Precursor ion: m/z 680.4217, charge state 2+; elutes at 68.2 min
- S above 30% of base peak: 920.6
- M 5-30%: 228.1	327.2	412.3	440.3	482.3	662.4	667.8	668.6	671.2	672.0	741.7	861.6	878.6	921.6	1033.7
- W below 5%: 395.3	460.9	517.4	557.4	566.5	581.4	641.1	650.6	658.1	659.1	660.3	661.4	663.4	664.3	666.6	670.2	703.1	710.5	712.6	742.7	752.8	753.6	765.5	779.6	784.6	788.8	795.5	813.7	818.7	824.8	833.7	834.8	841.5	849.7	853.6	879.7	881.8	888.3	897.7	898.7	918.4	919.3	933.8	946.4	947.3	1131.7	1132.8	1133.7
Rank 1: LNVIPLEVPPLR (prob. 0.99)
Intensity explained: 64% | Cleavages seen: 6 of 11 | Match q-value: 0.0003 | Observed mass: 1358.829 Da | Order not shown by the fragments: L1-N2, P5-L6, P9-R12
Fragment annotation: b2 at 228.1; b3 at 327.2; b4 at 440.3; y8++ at 460.9; y4 at 482.3; y9++ at 517.4; y5 at 581.4; b6 at 650.6; precursor-H2O++ at 671.2; b7 at 779.6; b8-NH3 at 861.6; b8 at 878.6; b8 iso1 at 879.7; y8 at 920.6; y8 iso1 at 921.6; y9 at 1033.7; y10 at 1132.8; y10 iso1 at 1133.7

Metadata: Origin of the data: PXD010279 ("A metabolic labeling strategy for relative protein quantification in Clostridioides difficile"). Species: Clostridioides difficile 630. Conditions of this sample: strain: 630Δerm; material: cells; extract: cytosolic protein fraction; medium: brain heart infusion (BHI) complex medium; time: late exponential phase; internal standard: 15N-labelled cells grown on 15N-CDCM. The proteins underwent trypsin digestion. Measured on LTQ Orbitrap Velos (CID). Low-resolution MS/MS; allow 0.5 m/z on fragment masses.